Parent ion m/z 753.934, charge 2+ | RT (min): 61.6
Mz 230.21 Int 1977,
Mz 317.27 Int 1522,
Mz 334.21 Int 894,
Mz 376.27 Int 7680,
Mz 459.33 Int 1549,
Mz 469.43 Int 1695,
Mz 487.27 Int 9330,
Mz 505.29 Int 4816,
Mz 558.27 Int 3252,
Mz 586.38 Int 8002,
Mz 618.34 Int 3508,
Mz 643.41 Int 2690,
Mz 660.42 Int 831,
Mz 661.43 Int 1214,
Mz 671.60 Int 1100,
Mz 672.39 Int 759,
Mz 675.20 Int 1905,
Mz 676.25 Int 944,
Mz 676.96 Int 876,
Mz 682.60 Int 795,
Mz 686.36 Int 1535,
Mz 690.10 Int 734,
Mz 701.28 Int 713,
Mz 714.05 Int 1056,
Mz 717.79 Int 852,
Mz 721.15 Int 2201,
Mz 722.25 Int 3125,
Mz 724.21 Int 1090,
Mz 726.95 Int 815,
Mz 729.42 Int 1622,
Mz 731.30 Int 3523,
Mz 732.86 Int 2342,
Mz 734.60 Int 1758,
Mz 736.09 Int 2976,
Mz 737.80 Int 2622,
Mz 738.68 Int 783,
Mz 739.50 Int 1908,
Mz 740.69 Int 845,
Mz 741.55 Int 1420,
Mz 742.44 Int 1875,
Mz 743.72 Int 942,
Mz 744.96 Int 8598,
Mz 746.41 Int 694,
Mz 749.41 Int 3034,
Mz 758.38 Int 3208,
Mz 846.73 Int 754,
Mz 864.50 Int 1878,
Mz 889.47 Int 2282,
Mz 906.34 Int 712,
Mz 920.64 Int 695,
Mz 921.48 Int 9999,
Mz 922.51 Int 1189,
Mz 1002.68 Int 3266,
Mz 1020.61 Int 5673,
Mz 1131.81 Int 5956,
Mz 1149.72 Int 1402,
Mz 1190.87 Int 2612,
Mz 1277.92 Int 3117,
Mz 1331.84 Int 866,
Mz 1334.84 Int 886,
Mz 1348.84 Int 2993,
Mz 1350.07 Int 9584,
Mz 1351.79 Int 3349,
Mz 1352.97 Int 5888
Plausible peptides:
1. [+229.1629]-SK[+42.0106]VGDMLEK[+229.1629] (0.99)
Modified residues: a TMT 6/10/11-plex tag on the N-terminus, acetylation on K2 and a TMT 6/10/11-plex tag on K9
Elemental formula: C60[13C]8H117N13[15N]2O20S
Explained intensity: 49%
Backbone bonds with an ion: 8 of 8
Taxon: Homo sapiens
Fragment matches:
Mz 230.21 Int 1977 none,
Mz 317.27 Int 1522 b1,
Mz 334.21 Int 894 none,
Mz 376.27 Int 7680 y1,
Mz 459.33 Int 1549 a2,
Mz 469.43 Int 1695 b2-H2O,
Mz 487.27 Int 9330 b2,
Mz 505.29 Int 4816 y2,
Mz 558.27 Int 3252 a3,
Mz 586.38 Int 8002 b3,
Mz 618.34 Int 3508 y3,
Mz 643.41 Int 2690 b4,
Mz 660.42 Int 831 none,
Mz 661.43 Int 1214 none,
Mz 671.60 Int 1100 none,
Mz 672.39 Int 759 none,
Mz 675.20 Int 1905 none,
Mz 676.25 Int 944 none,
Mz 676.96 Int 876 none,
Mz 682.60 Int 795 none,
Mz 686.36 Int 1535 none,
Mz 690.10 Int 734 none,
Mz 701.28 Int 713 none,
Mz 714.05 Int 1056 none,
Mz 717.79 Int 852 none,
Mz 721.15 Int 2201 none,
Mz 722.25 Int 3125 none,
Mz 724.21 Int 1090 none,
Mz 726.95 Int 815 none,
Mz 729.42 Int 1622 none,
Mz 731.30 Int 3523 none,
Mz 732.86 Int 2342 none,
Mz 734.60 Int 1758 none,
Mz 736.09 Int 2976 none,
Mz 737.80 Int 2622 none,
Mz 738.68 Int 783 none,
Mz 739.50 Int 1908 none,
Mz 740.69 Int 845 none,
Mz 741.55 Int 1420 none,
Mz 742.44 Int 1875 none,
Mz 743.72 Int 942 none,
Mz 744.96 Int 8598 prec-H2O++,
Mz 746.41 Int 694 none,
Mz 749.41 Int 3034 y4,
Mz 758.38 Int 3208 b5,
Mz 846.73 Int 754 none,
Mz 864.50 Int 1878 y5,
Mz 889.47 Int 2282 b6,
Mz 906.34 Int 712 none,
Mz 920.64 Int 695 none,
Mz 921.48 Int 9999 y6,
Mz 922.51 Int 1189 y6 isotope,
Mz 1002.68 Int 3266 b7,
Mz 1020.61 Int 5673 y7,
Mz 1131.81 Int 5956 none,
Mz 1149.72 Int 1402 none,
Mz 1190.87 Int 2612 none,
Mz 1277.92 Int 3117 none,
Mz 1331.84 Int 866 none,
Mz 1334.84 Int 886 none,
Mz 1348.84 Int 2993 none,
Mz 1350.07 Int 9584 none,
Mz 1351.79 Int 3349 none,
Mz 1352.97 Int 5888 none

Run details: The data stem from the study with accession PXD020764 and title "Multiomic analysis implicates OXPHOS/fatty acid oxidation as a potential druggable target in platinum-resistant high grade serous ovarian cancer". Source species: Homo sapiens. Recorded for this sample: material: cells; health: high grade serous ovarian cancer; extract: acetyl-lysine peptide enrichment (acetylome); multiplexed conditions: cell line pairs (platinum-sensitive and resistant), carboplatin 8 h, 24 h or vehicle, plus bridge channel. Protease used: trypsin. Data were collected with CID fragmentation on Orbitrap Fusion. Fragment tolerance: 0.5 m/z.